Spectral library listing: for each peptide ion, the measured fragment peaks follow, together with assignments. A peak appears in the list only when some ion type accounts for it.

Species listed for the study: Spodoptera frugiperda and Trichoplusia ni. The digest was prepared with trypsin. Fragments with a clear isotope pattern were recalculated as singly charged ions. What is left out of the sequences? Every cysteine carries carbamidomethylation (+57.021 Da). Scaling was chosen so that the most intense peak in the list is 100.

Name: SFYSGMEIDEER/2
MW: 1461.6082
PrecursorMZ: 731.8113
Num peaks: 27
120.0813 7 F immonium
136.0759 40 Y immonium
175.1191 9 y1
207.1131 55 a2
223.1082 6 int(YS-CO)
235.1080 22 b2
251.1024 5 int(YS)
290.1136 4 int(YSG-H2O)
304.1607 9 y2
308.1272 2 int(YSG)
380.1588 1 b3-H2O
398.1708 7 b3
405.1465 3 int(SGME)
433.2044 13 y3
524.2183 2 b5-H2O
531.2075 1 y4-NH3
548.2314 12 y4
661.3162 19 y5
772.3455 3 y6-H2O
790.3597 26 y6
921.3975 16 y7
978.4219 59 y8
1047.4407 6 y9-H2O
1065.4525 100 y9
1210.5100 3 y10-H2O
1211.4873 2 y10-NH3
1228.5168 56 y10
Confidence: 99%

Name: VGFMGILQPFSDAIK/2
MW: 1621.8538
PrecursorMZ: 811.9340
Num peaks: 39
120.0810 31 F immonium
129.1019 2 a2
147.1124 3 y1
157.0968 2 b2
177.1017 1 int(GF-CO)
189.0691 2 int(MG)
205.0974 2 int(GF)
242.1497 5 int(LQ)
245.1291 1 int(PF)
251.1222 2 int(FM-CO)
274.1041 2 int(SDA)
279.1158 2 int(FM)
284.1962 1 int(GIL)
302.1530 7 int(MGI)
304.1659 31 b3
332.1607 2 int(PFS)
336.1386 6 int(GFM)
393.1591 11 int(GFMG)
421.1707 4 int(FSDA)
446.2647 4 y4
447.1902 10 int(PFSD)
449.2214 2 int(FMGI)
464.2326 5 a5
492.2268 5 b5
518.2239 19 int(PFSDA)
533.2929 9 y5
577.3179 7 a6
605.3130 5 b6
631.3120 11 int(PFSDAI)
680.3682 3 y6
718.3962 2 b7
777.4152 100 y7
887.4681 7 y8-H2O
888.4478 29 y8-NH3
905.4763 10 y8
1018.5562 56 y9
1131.6460 10 y10
1171.6294 2 y11-NH3
1188.6627 53 y11
Confidence: 99%

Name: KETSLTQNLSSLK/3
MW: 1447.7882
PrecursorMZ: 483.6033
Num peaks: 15
129.1025 78 y1-H2O
130.0861 8 y1-NH3
147.1126 41 y1
260.1968 9 y2
347.2289 15 y3
386.2230 11 y7-H2O 2+
428.2128 23 b4-H2O
434.2609 79 y4
446.2259 38 b4
547.3478 42 y5
642.3475 48 b6-H2O
661.3881 100 y6
772.4202 43 y7-NH3
788.4214 8 b7
789.4443 16 y7
Confidence: 99%